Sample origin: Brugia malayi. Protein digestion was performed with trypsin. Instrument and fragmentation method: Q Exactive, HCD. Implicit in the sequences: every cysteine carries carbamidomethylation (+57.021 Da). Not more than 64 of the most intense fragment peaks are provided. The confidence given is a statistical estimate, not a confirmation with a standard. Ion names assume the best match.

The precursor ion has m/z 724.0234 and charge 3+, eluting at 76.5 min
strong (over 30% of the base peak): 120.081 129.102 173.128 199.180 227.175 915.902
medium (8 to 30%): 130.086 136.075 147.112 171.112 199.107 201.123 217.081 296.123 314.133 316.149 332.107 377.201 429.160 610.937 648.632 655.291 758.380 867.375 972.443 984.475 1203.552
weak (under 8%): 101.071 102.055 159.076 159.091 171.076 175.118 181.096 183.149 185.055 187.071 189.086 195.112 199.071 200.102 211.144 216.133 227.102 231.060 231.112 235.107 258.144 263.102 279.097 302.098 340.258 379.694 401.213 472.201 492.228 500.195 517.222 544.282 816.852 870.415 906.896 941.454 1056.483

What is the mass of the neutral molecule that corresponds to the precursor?
The neutral mass is 2169.048 Da, from (m/z − 1.00728) × 3.

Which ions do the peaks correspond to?
- 147.112: y1 +K
- 377.201: y3 +TE
- 492.228: y4 +D
- 655.291: y5 +Y
- 870.415: y7 +SK
- 941.454: y8 +A
- 1056.483: y9 +D
- 1203.552: y10 +F
- 816.852: y14 2+
- 867.375: y15 2+ +T
- 915.902: y16 2+ +P
- 610.937: y16 3+
- 972.443: y17 2+ +L
- 648.632: y17 3+
- 227.175: b2 +LL
- 340.258: b3 +L
- 758.380: b14 2+
- 129.102: y1-H2O
- 130.086: y1-NH3
- 258.144: y2-H2O
- 906.896: y16-H2O 2+
- 199.180: a2
- 159.076: int. AS
- 171.112: int. PT-CO
- 181.096: int. PT-H2O
- 183.149: int. LP-CO
- 187.071: int. DA
- 189.086: int. TD-CO
- 199.071: int. TD-H2O
- 199.107: int. PT
- 200.102: int. AQ
- 211.144: int. LP
- 216.133: int. SK
- 217.081: int. TD
- 231.060: int. DD
- 235.107: int. FD-CO
- 263.102: int. FD
- 279.097: int. YD
- 296.123: int. PTD-H2O
- 302.098: int. DDA
- 314.133: int. PTD
- 332.107: int. TDD
- 429.160: int. PTDD
- 500.195: int. PTDDA
- 101.071: immonium Q
- 102.055: immonium E
- 120.081: immonium F
- 136.075: immonium Y

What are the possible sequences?
* LLLPTDDAQFDASKYDTEK: 99%